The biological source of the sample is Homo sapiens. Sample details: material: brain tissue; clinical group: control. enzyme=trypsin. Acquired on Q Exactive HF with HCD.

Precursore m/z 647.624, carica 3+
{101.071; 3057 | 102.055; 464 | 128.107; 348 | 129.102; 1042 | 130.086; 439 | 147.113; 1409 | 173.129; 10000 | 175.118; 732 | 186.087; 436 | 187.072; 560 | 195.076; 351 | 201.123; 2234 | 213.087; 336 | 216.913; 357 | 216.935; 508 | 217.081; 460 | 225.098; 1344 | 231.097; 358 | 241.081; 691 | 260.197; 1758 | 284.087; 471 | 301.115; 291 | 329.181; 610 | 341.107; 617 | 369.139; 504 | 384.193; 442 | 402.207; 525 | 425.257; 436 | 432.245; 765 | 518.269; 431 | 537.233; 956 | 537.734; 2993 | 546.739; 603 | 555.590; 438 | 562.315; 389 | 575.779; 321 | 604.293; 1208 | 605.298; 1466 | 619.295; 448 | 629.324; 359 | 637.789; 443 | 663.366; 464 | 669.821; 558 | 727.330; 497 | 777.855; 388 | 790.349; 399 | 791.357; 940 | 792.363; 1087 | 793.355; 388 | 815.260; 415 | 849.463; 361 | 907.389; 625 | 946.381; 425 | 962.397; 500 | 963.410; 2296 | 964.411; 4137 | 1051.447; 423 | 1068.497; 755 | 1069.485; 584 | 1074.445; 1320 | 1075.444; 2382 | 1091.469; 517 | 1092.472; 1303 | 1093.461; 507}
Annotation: 175.118 (y1), 425.257 (y3), 562.315 (y4), 663.366 (y5), 849.463 (y7), 518.269 (y9^2), 575.779 (y10^2), 619.295 (y11^2), 669.821 (y12^2), 727.330 (y13^2), 777.855 (y14^2), 241.081 (b2-H2O), 369.139 (b3-H2O), 102.055 (a1), 231.097 (a2), 101.071 (Q immonium)
Peptide matches: {"EEQTDTSDGESVTHHIR": 0.90}
Modified residues: none; Formula: C77H121N25O34; Calculated mass: 1939.8508 Da; Backbone bonds with an ion: 11 of 16; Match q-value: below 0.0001